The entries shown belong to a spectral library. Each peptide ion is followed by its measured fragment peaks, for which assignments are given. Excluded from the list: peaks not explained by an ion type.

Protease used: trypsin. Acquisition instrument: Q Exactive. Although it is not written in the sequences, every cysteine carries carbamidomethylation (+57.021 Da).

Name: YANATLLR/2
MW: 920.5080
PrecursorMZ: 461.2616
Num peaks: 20
86.0972 8 immonium L/I
87.0557 6 immonium N
136.0759 100 immonium Y
158.0927 4 y1-NH3
175.1191 14 y1
186.0876 4 AN internal
207.1130 46 a2
235.1079 15 b2
271.1766 5 y2-NH3
288.2029 4 y2
349.1501 4 b3
384.2620 2 y3-NH3
401.2872 7 y3
502.3342 21 y4
573.3724 22 y5
669.4054 2 y6-H2O
670.3879 13 y6-NH3
687.4155 72 y6
741.4250 9 y7-NH3
758.4531 39 y7
Certainty: almost certain

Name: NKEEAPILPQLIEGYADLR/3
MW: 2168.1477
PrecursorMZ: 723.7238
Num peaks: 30
175.1193 11 y1
183.1495 9 PI-CO internal
211.1444 7 PI internal
226.1191 64 b2-NH3
243.1456 7 b2
271.1769 4 y2-NH3
288.2034 85 y2
324.2288 5 PIL internal
335.1639 7 b6 2+
339.2033 38 LPQ internal
403.2313 5 y3
452.2878 8 ILPQ internal
474.2690 7 y4
554.2587 7 b5-H2O
572.2681 25 b5
637.3309 12 y5
694.3528 80 y6
754.4121 6 a7
782.4072 35 b7
805.3849 8 y7-H2O
823.3966 100 y7
867.4932 9 a8
877.4768 6 b8-H2O
895.4908 82 b8
936.4788 100 y8
1049.5647 76 y9
1120.6050 22 b10
1177.6238 13 y10
1233.6836 6 b11
1274.6750 81 y11
Certainty: almost certain

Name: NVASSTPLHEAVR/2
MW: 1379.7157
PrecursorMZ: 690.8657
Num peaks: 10
186.1237 54 a2
214.1187 32 b2
285.1552 14 b3
411.2364 11 y7 2+
611.3287 11 y5
821.4637 88 y7
922.5089 14 y8
1009.5410 28 y9
1096.5768 68 y10
1167.6140 100 y11
Certainty: almost certain